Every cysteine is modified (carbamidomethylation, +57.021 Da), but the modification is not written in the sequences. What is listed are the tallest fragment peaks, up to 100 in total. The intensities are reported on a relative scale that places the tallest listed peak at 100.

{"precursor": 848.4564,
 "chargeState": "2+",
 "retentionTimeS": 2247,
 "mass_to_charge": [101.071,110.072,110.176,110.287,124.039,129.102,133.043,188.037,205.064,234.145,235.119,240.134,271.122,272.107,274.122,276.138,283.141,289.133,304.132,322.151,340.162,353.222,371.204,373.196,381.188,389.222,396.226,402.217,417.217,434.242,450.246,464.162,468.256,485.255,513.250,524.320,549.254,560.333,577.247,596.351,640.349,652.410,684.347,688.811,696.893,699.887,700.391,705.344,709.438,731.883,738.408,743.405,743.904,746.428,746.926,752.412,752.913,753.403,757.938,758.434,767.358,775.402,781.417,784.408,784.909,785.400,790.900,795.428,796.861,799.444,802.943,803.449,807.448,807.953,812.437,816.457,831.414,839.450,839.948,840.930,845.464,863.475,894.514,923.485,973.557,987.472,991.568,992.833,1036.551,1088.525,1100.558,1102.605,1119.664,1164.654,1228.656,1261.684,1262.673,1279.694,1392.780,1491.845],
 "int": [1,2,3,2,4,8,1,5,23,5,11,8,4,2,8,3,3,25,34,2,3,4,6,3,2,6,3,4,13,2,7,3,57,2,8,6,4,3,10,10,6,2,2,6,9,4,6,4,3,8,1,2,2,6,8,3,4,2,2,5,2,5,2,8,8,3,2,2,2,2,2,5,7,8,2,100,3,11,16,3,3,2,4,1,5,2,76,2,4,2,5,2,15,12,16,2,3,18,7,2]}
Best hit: GM(ox)VLCKPGQIKPHSK
Posterior probability: 99%
Chemical formula: C73H126N22O20S2; Calculated monoisotopic mass: 1694.8960 Da; Mass error: +1.3 ppm; Neutral mass: 1694.898 Da
Fragment assignments: Q immonium at 101.071, H immonium at 110.072, y1-H2O at 129.102, C(cam) immonium at 133.043, b2 at 205.064, y2 at 234.145, int(PH) at 235.119, b3-CH4SO at 240.134, int(LC) at 274.122, a3 at 276.138, int(PGQ) at 283.141, int(CK) at 289.133, b3 at 304.132, int(PHS) at 322.151, y3 at 371.204, a4 at 389.222, int(PGQI) at 396.226, int(LCK) at 402.217, b4 at 417.217, y4-H2O at 450.246, y4 at 468.256, b5-CH4SO at 513.250, int(PGQIK) at 524.320, a5 at 549.254, y10 2+ at 560.333, b5 at 577.247, y5 at 596.351, y11 2+ at 640.349, y12 2+ at 696.893, b6 at 705.344, y6 at 709.438, b13 2+ at 731.883, y13 2+ at 746.428, y13 2+ M+1 at 746.926, b14 2+ at 775.402, p-CH4SO 2+ at 816.457, p-H2O 2+ at 839.450, p-NH3 2+ at 839.948, y8 at 894.514, y9-H2O at 973.557, b9 at 987.472, y9 at 991.568, b10 at 1100.558, y10 at 1119.664, b11-CH4SO at 1164.654, b11 at 1228.656, y11-H2O at 1261.684, y11-NH3 at 1262.673, y11 at 1279.694, y12 at 1392.780, y13 at 1491.845

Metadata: Proteolysis: trypsin. Measured on Orbitrap Exploris 480 (HCD).